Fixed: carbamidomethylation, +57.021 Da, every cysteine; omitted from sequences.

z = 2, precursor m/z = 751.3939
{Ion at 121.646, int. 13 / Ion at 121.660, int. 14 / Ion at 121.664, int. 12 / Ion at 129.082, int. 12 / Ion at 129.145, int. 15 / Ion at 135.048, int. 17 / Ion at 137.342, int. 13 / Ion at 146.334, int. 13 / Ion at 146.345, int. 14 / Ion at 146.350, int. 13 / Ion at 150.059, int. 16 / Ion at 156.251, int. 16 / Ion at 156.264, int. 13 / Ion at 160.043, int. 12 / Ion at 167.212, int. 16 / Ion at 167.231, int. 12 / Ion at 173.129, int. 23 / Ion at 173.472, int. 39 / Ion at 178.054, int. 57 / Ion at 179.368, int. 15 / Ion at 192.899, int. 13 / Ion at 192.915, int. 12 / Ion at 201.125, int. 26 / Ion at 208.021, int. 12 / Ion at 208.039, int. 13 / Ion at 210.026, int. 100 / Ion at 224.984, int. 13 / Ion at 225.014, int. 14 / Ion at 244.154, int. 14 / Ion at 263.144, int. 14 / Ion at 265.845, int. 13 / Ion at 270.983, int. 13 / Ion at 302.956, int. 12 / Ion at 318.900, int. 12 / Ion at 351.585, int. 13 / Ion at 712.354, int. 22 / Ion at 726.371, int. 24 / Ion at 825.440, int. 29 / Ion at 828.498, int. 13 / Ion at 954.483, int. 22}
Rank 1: IDPVTGEIEVVSLM
ID confidence: 0.85
PTMs: none
Theoretical neutral mass: 1500.7745 Da
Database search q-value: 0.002
Protein's organism: Kuenenia stuttgartiensis
Stretches of unproven order: I1-E7, V10-S12
Fragment ions: y1 150.059; a2 201.125; y2 263.144; b7 712.354; b8 825.440; b9 954.483

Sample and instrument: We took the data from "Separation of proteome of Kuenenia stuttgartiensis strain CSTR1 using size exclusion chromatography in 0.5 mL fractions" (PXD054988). The sample was obtained from Candidatus Kuenenia stuttgartensis. The digesting enzyme was trypsin. Tandem mass spectra were obtained on Orbitrap Fusion by means of HCD fragmentation.